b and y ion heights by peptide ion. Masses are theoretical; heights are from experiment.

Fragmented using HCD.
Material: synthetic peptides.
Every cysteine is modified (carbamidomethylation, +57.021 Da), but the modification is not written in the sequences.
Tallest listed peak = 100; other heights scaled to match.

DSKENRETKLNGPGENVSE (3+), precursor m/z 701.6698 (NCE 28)
148.060	54	y1
235.092	100	y2
334.161	3	y3
544.770	4	b9++
572.286	4	y11++
601.312	7	b10++
658.334	12	b11++
686.844	11	b12++
828.403	23	b15++
885.424	93	b16++
886.924	5	y16++
934.958	76	b17++
960.438	5	b8
978.474	34	b18++
1201.617	3	b10

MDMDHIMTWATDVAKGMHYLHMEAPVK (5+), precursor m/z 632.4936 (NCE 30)
147.113	93	y1
246.181	4	y2
247.075	51	b2
343.234	38	y3
372.146	6	b6++
406.210	49	y7++
414.271	35	y4
462.752	18	y8++
537.943	17	y14+++
543.314	16	y5
544.284	19	y9++
570.965	20	y15+++
609.308	23	y16+++
612.813	24	y10++
630.201	44	b5
642.990	40	y17+++
666.669	50	y18+++
674.354	49	y6
706.844	59	y12++
728.696	22	y19+++
743.285	44	b6
762.378	29	y20+++
770.892	45	y13++
806.410	100	y14++
811.413	63	y7
855.945	23	y15++
872.716	9	b22+++
913.458	44	y16++
924.497	26	y8
963.982	27	y17++
975.373	20	b8
999.500	38	y18++

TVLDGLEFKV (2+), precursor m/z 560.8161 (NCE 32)
118.086	9	y1
201.123	85	b2
246.181	17	y2
393.250	24	y3
429.234	3	b4
522.292	9	y4
692.398	27	y6
807.425	42	y7
920.509	100	y8
1019.577	5	y9

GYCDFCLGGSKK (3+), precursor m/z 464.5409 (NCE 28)
147.113	19	y1
221.092	9	b2
238.645	2	y5++
375.202	4	y7++
381.123	3	b3
419.261	3	y4
448.737	12	y8++
476.283	31	y5
506.250	18	y9++
586.265	100	y10++
589.367	11	y6
749.397	8	y7
896.466	9	y8

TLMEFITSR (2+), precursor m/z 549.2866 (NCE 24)
175.119	1	y1
215.139	51	b2
262.151	3	y2
312.179	1	y5++
346.180	8	b3
363.199	12	y3
442.221	21	y7++
475.222	7	b4
476.283	14	y4
498.763	3	y8++
622.291	3	b5
623.351	33	y5
735.375	2	b6
752.394	38	y6
836.422	1	b7
883.434	100	y7
996.518	1	y8

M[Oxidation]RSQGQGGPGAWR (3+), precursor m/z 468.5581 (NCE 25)
175.119	13	y1
260.121	5	b4++
288.632	16	b5++
293.658	100	y5++
304.144	3	b2
322.169	12	y6++
350.680	6	y7++
352.661	13	b6++
361.198	10	y2
381.172	13	b7++
391.176	5	b3
409.682	6	b8++
432.235	10	y3
489.257	32	y4
519.234	19	b4
576.256	21	b5
586.310	81	y5
643.331	22	y6
700.353	81	y7
704.314	19	b6
761.336	11	b7
818.357	23	b8
828.411	3	y8

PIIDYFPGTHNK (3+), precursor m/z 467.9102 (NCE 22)
147.113	1	y1
211.144	15	b2
250.135	1	y4++
261.156	4	y2
324.228	6	b3
327.172	100	y6++
398.215	2	y3
400.706	5	y7++
439.255	17	b4
482.238	6	y8++
499.262	4	y4
539.751	6	y9++
556.284	19	y5
571.287	2	b10++
596.293	40	y10++
602.318	68	b5
652.835	8	y11++
653.337	99	y6
749.387	16	b6
800.405	2	y7
963.468	1	y8
1078.495	2	y9

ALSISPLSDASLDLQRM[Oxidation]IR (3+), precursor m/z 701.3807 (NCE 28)
175.119	10	y1
185.128	19	b2
272.160	15	b3
288.203	1	y2
472.277	5	b5
609.835	6	y10++
667.348	6	y11++
710.864	6	y12++
767.406	8	y13++
815.933	85	y14++
859.449	100	y15++
915.991	18	y16++
959.507	72	y17++

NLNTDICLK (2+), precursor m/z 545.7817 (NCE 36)
147.113	24	y1
228.134	44	b2
260.197	26	y2
342.177	8	b3
420.228	100	y3
443.225	3	b4
533.312	63	y4
558.252	1	b5
648.339	31	y5
671.336	1	b6
749.386	42	y6
863.429	72	y7
976.513	1	y8

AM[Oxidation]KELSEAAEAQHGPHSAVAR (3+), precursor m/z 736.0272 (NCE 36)
175.119	44	y1
219.080	20	b2
347.175	18	b3
466.246	18	y9++
503.294	25	y5
565.794	17	y11++
665.834	18	y13++
701.353	26	y14++
735.338	38	b14++
737.405	37	y7
765.874	17	y15++
794.427	100	y8
809.390	41	y16++
865.932	35	y17++
930.453	19	y18++
931.486	47	y9
994.501	19	y19++
1059.544	27	y10

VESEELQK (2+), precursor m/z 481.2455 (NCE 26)
147.113	6	y1
229.118	36	b2
275.171	5	y2
316.150	2	b3
367.190	1	y6++
388.255	5	y3
431.711	1	y7++
445.193	1	b4
517.298	8	y4
574.235	1	b5
646.341	6	y5
687.320	1	b6
733.373	100	y6
815.378	1	b7
862.415	35	y7

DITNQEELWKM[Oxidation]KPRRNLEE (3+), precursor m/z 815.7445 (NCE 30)
148.060	22	y1
229.118	100	b2
330.166	30	b3
572.267	11	b5
594.811	9	y9++
658.859	23	y10++
660.331	14	y5
808.440	53	y12++
872.962	71	y13++
937.483	98	y14++
1001.512	67	y15++
1058.534	90	y16++
1109.058	100	y17++